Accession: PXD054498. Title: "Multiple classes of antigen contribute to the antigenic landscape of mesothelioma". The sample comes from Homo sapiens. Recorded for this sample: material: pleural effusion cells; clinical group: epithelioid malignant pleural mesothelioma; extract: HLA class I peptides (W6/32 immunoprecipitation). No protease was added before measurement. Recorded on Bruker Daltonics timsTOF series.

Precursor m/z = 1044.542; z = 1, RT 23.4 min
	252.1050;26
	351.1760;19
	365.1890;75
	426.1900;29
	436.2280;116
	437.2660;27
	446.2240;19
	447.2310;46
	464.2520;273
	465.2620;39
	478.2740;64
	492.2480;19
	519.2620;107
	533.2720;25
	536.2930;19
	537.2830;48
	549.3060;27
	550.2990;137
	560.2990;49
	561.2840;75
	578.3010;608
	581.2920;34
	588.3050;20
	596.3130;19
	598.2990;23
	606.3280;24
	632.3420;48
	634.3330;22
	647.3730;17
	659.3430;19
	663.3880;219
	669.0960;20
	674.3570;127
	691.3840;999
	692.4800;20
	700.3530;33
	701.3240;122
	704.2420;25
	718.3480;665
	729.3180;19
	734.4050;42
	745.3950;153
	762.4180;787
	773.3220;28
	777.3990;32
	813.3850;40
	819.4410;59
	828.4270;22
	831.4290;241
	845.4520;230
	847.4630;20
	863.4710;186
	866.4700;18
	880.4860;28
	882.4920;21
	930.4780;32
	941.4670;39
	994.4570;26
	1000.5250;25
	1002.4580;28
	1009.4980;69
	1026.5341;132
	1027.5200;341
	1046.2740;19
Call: NVIHNLATY [99%]
Modifications: none
Chemical formula: C47H73N13O14
Monoisotopic mass: 1043.5400 Da
Measured neutral mass: 1043.535 Da
Order not shown by the fragments: none
Peak assignments:
252.1050	int HN
365.1890	int IHN
436.2280	int HNLA
447.2310	b4-NH3
464.2520	b4
465.2620	b4 isotope
478.2740	int IHNL
550.2990	a5
560.2990	b5-H2O
561.2840	b5-NH3
578.3010	b5
581.2920	y5
663.3880	a6
674.3570	b6-NH3
691.3840	b6
701.3240	y6-NH3
718.3480	y6
745.3950	b7-NH3
762.4180	b7
831.4290	y7
845.4520	b8-H2O
863.4710	b8
930.4780	y8
1026.5341	precursor-H2O
1027.5200	precursor-NH3